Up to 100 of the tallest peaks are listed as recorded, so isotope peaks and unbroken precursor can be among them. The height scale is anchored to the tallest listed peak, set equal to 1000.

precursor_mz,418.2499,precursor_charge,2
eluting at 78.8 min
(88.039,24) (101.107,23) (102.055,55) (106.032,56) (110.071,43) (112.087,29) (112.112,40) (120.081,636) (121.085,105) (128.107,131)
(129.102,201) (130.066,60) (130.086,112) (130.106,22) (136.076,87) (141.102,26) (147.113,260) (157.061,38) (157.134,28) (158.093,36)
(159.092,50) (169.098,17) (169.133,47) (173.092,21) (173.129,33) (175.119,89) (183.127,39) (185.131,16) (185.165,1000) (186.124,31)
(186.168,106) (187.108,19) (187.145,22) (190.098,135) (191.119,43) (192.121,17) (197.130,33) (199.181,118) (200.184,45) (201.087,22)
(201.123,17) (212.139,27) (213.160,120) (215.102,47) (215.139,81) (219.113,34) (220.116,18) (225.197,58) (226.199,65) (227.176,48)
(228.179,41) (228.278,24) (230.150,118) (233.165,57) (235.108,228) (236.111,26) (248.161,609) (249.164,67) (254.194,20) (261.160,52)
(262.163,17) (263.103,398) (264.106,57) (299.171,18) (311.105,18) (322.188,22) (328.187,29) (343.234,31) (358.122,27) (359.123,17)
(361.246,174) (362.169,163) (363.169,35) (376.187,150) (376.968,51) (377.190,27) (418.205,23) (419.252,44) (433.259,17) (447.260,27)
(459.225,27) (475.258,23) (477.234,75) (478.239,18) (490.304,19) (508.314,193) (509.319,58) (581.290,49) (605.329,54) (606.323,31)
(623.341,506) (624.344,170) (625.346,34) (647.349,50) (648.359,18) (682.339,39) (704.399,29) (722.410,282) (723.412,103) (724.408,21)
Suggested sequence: LVDFLTK
Confidence: 99%
Modified residues: none; Monoisotopic mass: 834.4851 Da; Error: +0.2 ppm; Bond coverage: 6 of 6; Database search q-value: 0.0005; Protein match: Protein Mo25 (A0A8R2MAX9); Measured neutral mass: 834.485 Da
What each peak is: a2 185.165; Imm-F 120.081; y2 248.161; y5 623.341; int(DF) 263.103; y6 722.410; y1 147.113; int(DF-CO) 235.108; y1-H2O 129.102; y4 508.314; y3 361.246; y5 isotope 624.344; int(VDF) 362.169; int(DFL) 376.187; b2 213.160; y2-H2O 230.150; y1-NH3 130.086; a2 isotope 186.168; Imm-F isotope 121.085; y6 isotope 723.412; int(LT) 215.139; int(DFLT) 477.234; y2 isotope 249.164; y4 isotope 509.319; int(FL-CO) 233.165; int(DF) isotope 264.106; y5-H2O 605.329; int(FL) 261.160; int(VD) 215.102; int(VDF) isotope 363.169; y5 2nd isotope 625.346; int(LT-H2O) 197.130; y3-H2O 343.234; y6-H2O 704.399; b3 328.187; int(DFL) isotope 377.190; a4 447.260; int(DF-CO) isotope 236.111; Imm-D 88.039; b4 475.258; Imm-K 101.107; int(LT-CO) 187.145; y1-H2O isotope 130.106; y4-H2O 490.304; int(VD-CO) 187.108; int(DFLT) isotope 478.239; int(FL) isotope 262.163

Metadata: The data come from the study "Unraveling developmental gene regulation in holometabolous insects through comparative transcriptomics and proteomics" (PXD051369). Sample origin: Bombyx mori. The sample: material: whole animal; time: egg, freshly laid (white); stage: egg. The protease used was trypsin. Instrument = Orbitrap Exploris 480; fragmentation = HCD.